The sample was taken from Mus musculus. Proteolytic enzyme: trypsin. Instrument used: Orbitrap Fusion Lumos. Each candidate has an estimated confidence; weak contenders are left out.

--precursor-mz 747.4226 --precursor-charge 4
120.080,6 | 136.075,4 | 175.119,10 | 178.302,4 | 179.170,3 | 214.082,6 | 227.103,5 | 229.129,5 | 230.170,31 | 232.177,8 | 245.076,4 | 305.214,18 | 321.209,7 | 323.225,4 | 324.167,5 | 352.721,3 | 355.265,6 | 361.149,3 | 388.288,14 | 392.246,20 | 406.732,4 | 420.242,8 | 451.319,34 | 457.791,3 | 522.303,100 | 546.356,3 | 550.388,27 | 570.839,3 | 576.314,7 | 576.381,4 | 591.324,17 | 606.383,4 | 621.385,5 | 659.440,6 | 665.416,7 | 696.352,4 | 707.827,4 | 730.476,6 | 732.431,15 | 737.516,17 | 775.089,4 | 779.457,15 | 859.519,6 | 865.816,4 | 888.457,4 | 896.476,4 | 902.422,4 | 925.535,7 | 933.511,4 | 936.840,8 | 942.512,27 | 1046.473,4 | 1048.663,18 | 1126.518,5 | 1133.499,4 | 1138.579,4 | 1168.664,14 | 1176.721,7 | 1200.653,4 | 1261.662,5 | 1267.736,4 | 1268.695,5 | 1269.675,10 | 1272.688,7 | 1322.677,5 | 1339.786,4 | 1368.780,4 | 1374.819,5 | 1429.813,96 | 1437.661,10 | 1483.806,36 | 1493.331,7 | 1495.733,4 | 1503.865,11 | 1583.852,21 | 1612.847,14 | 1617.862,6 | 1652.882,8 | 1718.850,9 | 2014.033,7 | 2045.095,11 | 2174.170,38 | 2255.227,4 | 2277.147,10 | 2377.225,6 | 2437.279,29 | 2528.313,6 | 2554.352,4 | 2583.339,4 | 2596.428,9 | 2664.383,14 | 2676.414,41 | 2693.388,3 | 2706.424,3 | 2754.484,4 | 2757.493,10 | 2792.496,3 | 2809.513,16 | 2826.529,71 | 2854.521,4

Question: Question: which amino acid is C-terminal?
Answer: It is lysine (K).

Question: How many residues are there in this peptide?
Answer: 18 amino acid residues.

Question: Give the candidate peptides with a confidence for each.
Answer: [TMTpro]-SPSRPLPEVTDEYK[TMTpro]NDVK[TMTpro]
Confidence: 99%
Not ruled out: none found

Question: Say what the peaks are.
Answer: imm. Y = 136.08, intact tag = 305.21, b1 = 392.25, b5-17(2+) = 406.73, y1 = 451.32, y2 = 550.39, y5(2+) = 606.38, y3 = 665.42, b4 = 732.43, y4 = 779.46, y17(3+) = 865.82, b13(2+) = 888.46, b6-17 = 925.54, b8 = 1168.66, b9 = 1267.74, b10 = 1368.78, y6 = 1374.82, b11 = 1483.81, y7 = 1503.87, b12 = 1612.85, y12 = 2045.10, y14 = 2255.23, b16 = 2437.28

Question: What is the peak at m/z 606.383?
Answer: The ion y5(2+) accounts for m/z 606.383: the last 5 residues (KNDVK), charge 2+.

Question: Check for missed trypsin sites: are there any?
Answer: Missed cleavages: 1; C-terminal to K14.